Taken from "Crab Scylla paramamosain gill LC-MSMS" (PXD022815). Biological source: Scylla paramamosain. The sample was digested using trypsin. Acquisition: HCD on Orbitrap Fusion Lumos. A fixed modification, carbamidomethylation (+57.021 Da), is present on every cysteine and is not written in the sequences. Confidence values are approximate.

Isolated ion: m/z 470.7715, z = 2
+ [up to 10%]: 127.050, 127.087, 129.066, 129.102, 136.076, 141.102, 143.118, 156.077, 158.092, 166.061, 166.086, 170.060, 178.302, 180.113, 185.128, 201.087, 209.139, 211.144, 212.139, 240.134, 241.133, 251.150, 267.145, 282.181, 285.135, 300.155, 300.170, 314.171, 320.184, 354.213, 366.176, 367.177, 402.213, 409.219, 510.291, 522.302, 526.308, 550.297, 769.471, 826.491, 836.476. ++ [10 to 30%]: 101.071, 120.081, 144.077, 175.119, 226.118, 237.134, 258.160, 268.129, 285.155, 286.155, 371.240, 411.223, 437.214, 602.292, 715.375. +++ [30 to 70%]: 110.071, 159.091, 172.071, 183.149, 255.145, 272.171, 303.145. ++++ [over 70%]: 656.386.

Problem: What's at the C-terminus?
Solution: The residue is arginine (R).

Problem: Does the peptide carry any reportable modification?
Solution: No reportable modification.

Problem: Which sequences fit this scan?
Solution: NGLWVVPR (high)

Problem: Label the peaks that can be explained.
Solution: 175.12: y1+; 272.17: y2+; 371.24: y3+; 656.39: y5+; 769.47: y6+; 826.49: y7+; 172.07: b2+; 285.16: b3+; 158.09: y1-NH3+; 255.15: y2-NH3+; 354.21: y3-NH3+; 320.18: y5-NH3++; 267.15: b3-H2O+; 268.13: b3-NH3+; 144.08: a2+; 258.16: int WV-CO; 286.16: int WV; 300.17: int LW; 159.09: immonium W